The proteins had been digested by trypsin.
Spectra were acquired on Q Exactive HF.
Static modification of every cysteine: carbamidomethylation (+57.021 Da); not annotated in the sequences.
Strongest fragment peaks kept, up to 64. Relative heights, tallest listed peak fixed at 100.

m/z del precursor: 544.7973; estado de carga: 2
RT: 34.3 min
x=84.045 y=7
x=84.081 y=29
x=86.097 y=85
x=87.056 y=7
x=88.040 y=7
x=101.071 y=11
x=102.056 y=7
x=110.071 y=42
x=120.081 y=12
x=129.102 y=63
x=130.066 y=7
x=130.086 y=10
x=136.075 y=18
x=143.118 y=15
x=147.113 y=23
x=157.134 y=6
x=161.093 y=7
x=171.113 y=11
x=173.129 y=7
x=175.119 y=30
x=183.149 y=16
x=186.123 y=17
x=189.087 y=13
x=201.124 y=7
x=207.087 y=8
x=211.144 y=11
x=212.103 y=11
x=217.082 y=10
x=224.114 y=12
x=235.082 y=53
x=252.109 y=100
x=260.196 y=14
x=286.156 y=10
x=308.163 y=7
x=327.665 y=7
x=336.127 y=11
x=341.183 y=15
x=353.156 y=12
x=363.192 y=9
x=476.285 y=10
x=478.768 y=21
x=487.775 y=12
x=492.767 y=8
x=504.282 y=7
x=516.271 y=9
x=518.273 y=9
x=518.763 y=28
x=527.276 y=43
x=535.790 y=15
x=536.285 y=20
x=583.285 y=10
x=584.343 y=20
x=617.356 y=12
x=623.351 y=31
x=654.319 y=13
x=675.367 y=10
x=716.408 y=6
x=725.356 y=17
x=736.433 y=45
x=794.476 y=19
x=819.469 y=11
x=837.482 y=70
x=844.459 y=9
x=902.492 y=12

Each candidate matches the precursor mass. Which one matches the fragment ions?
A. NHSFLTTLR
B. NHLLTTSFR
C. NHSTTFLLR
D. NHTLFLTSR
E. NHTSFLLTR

NHTLFLTSR, listed as D. Tally of matched b and y ions: 4 for A, 4 for B, 4 for C, 8 for D and 6 for E.

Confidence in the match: 99%
Peaks accounted for: 86.10 imm. L/I, 87.06 a1, 110.07 imm. H, 120.08 imm. F, 161.09 internal-TS-CO, 175.12 y1, 189.09 internal-TS, 224.11 a2, 235.08 b2-NH3, 252.11 b2, 336.13 b3-NH3, 353.16 b3, 476.29 y4, 478.77 y8-H2O++, 487.78 y8++, 535.79 parent-H2O++, 536.29 parent-NH3++, 623.35 y5, 736.43 y6, 819.47 y7-H2O, 837.48 y7
Likely interfering peptide: HSVSTAAALPLPDKPK [z=3] - 147.11 y1, 583.29 b6, 584.34 y5, 654.32 b7, 725.36 b8, 794.48 y7